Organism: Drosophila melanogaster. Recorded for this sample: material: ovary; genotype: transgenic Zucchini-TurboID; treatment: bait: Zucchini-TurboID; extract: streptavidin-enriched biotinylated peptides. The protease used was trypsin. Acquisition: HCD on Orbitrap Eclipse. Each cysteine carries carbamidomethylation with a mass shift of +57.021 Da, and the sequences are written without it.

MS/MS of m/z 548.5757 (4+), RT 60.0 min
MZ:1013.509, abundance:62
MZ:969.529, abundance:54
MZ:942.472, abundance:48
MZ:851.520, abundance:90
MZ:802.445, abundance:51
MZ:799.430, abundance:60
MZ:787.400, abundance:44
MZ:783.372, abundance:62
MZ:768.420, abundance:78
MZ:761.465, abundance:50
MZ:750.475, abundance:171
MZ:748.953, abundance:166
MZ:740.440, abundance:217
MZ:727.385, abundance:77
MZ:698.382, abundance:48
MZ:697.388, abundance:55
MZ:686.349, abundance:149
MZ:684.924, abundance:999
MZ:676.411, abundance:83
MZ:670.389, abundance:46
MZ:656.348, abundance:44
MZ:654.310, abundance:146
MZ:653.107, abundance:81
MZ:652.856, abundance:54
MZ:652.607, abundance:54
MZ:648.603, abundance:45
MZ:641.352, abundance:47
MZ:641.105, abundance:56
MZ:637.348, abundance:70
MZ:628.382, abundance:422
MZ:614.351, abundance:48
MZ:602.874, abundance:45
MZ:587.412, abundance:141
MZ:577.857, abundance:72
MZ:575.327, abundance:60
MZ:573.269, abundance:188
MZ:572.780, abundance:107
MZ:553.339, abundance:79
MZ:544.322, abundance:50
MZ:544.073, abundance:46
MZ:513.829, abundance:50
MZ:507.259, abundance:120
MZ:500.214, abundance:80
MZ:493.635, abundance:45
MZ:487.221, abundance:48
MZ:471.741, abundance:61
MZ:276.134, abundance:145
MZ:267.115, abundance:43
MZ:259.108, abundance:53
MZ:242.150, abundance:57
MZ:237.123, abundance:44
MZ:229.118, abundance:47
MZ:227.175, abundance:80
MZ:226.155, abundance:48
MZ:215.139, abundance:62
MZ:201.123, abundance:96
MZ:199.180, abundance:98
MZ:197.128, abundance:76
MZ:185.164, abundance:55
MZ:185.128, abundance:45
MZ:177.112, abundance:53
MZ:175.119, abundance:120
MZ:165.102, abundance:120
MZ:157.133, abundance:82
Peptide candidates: {"QLILARSVLEVAVEHSVLSK": "90%"}
Chemical formula: C98H171N27O29 | Monoisotopic mass: 2190.2736 Da | Bond coverage: 5 of 19 | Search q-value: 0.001 | Source protein: 26S proteasome non-ATPase regulatory subunit 8 (Rpn12, Q9V436) | Species: Drosophila melanogaster | Neutral mass: 2190.274 Da | Order not fixed by the main ion series: Q1-L2, A5-V11, A12-V13, H15-K20
Assigned peaks:
553.339,b10-H2O 2+
215.139,y4-NH3 2+
799.430,y7
575.327,y16 3+
242.150,b2
969.529,y9
544.322,parent-NH3 4+
544.073,parent-H2O 4+
670.389,y6
602.874,b11-H2O 2+
Likely interfering peptide: SPISVAAAAIYMASQASEHKR, 4+, precursor 547.79. Ions: y1 175.119, y5 656.348, b8 697.388, y6 727.385, b9 768.420, y8 942.472, y9 1013.509